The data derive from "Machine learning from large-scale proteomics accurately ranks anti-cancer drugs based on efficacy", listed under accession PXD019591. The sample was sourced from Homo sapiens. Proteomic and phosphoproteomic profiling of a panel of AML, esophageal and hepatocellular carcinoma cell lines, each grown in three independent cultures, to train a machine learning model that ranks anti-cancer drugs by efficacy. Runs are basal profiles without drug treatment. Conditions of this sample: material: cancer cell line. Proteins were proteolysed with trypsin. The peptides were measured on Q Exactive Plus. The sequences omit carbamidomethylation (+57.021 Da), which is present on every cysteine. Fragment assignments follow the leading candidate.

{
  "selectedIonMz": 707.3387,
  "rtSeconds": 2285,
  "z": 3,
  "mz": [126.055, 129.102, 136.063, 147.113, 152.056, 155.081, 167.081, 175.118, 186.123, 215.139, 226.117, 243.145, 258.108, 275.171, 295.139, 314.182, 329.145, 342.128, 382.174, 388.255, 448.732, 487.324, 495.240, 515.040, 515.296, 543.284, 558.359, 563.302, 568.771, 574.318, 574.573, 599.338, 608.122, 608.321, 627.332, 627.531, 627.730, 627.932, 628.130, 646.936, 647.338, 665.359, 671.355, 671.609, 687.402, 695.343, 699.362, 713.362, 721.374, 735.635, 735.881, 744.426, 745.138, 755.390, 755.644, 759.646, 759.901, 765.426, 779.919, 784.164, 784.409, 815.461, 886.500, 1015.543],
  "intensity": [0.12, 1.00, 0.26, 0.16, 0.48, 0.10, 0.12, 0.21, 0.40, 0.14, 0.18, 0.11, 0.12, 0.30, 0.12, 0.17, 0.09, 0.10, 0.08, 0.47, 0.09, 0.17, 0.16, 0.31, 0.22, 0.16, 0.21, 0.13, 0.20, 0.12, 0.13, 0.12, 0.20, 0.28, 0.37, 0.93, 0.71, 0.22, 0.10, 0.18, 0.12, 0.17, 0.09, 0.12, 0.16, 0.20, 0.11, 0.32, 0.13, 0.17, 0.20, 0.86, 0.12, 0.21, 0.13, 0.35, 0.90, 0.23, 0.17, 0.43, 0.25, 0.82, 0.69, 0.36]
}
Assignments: y1 +K (147.11), y3 +GA (275.17), y4 +L (388.26), y5 +V (487.32), y6 +A (558.36), y7 +E (687.40), y8 +G (744.43), y9 +A (815.46), y10 +A (886.50), y11 +E (1015.54), b4 (314.18), b8 (713.36), y1-H2O (129.10), y12-H2O^2+ (563.30), b8-H2O (695.34), b12-H3PO4^2+ (568.77), int(GGK) (243.15), int(AGE) (258.11), int(QEA) (329.15)
Peptide: AGGKPSQSPS(+79.97)QEAAGEAVLGAK 50%; alternatively AGGKPSQS(+79.97)PSQEAAGEAVLGAK 40%; alternatively AGGKPS(+79.97)QSPSQEAAGEAVLGAK 10%
Protein: Tyrosine-protein kinase ABL1 (ABL1, P00519); Residues: 910-931; Protein's organism: Homo sapiens; Observed mass: 2118.994 Da